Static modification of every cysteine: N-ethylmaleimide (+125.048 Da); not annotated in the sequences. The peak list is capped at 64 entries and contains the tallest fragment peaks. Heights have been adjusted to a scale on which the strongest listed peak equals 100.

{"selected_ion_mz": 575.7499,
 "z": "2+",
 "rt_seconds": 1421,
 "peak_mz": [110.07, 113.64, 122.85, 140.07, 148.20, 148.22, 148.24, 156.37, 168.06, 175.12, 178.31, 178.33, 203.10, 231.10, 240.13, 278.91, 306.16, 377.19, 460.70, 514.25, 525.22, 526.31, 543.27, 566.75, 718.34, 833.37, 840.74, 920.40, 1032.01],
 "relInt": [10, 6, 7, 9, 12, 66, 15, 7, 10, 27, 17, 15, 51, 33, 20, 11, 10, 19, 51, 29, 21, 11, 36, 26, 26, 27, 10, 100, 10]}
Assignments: {"Imm-H": 110.07, "y1": 175.12, "a2": 203.10, "b2": 231.10, "y2": 306.16, "y3": 377.19, "y8^2+": 460.70, "y4": 514.25, "y9^2+": 525.22, "prec-H2O^2+": 566.75, "y6": 718.34, "y7": 833.37, "y8": 920.40}
Best hit: TESN(+0.98)GFHAMR (confidence 0.99)
Modifications: deamidation on N4
Calculated mass: 1149.4873 Da
Explained intensity: 62%
Bonds covered: 8 of 9

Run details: Organisms in this study: Yarrowia lipolytica and Rhodotorula toruloides. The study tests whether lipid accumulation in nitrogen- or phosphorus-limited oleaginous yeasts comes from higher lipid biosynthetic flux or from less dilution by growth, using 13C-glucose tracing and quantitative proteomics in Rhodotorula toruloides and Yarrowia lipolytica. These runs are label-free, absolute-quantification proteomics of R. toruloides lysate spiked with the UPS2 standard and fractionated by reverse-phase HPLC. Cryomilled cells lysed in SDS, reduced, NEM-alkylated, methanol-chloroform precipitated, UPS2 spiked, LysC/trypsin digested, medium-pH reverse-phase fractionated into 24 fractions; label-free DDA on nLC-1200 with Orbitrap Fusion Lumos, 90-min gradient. The sample: strain: IFO0880; material: cells; method: label-free data-dependent acquisition, Orbitrap Fusion Lumos. Digestion protease: trypsin. Fragmentation: HCD.